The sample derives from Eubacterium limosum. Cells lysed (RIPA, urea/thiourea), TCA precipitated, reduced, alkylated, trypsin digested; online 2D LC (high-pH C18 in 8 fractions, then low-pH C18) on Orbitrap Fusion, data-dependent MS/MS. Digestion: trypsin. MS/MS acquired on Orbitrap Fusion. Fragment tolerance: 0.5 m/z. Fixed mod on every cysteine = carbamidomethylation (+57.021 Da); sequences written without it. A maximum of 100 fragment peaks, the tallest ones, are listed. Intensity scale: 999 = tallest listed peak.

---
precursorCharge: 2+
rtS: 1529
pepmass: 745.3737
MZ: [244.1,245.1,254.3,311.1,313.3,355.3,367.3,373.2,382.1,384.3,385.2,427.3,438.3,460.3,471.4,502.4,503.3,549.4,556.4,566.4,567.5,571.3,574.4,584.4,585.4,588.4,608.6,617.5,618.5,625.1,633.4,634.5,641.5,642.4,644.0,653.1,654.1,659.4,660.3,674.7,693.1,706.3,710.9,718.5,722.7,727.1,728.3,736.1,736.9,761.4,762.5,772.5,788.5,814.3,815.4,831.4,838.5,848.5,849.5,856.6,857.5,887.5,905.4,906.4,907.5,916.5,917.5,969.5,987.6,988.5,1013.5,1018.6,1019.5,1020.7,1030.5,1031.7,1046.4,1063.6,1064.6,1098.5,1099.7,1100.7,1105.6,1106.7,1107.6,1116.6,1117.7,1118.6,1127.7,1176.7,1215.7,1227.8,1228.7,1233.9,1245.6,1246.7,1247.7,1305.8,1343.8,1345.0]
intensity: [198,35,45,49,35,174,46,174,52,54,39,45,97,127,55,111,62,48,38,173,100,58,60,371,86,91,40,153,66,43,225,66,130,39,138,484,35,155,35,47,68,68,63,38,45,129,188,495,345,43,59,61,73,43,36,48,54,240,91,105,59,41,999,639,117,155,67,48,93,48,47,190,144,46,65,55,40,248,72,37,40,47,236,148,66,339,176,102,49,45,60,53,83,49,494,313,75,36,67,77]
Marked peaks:
y(4) 460.3
y(5) +Q 588.4
y(6) +A 659.4
y(7) +E 788.5
y(8) +Q 916.5
y(9) +F 1063.6
y(10) +L 1176.7
y(11)^2 +Q 653.1
b(4) 427.3
b(5) +F 574.4
b(7) +QE 831.4
b(9) +AQ 1030.5
b(11) +NA 1215.7
b(12) +Q 1343.8
y(5)-17 571.3
y(11)-18^2 644.0
b(5)-18 556.4
b(7)-17 814.3
b(9)-17 1013.5
p-18^2 736.1
y(6) M+1 660.3
y(8) M+1 917.5
y(9) M+1 1064.6
Interpretation: ANQLFQEAQNAQK
Assignment confidence: 0.99
Close rivals: n/a
Monoisotopic mass: 1488.7321 Da
Precursor error: +0.5 ppm
Bonds covered: 10 of 12
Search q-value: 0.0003
Measured neutral mass: 1488.733 Da
Residues whose order the peaks leave open: A1-N2, N10-A11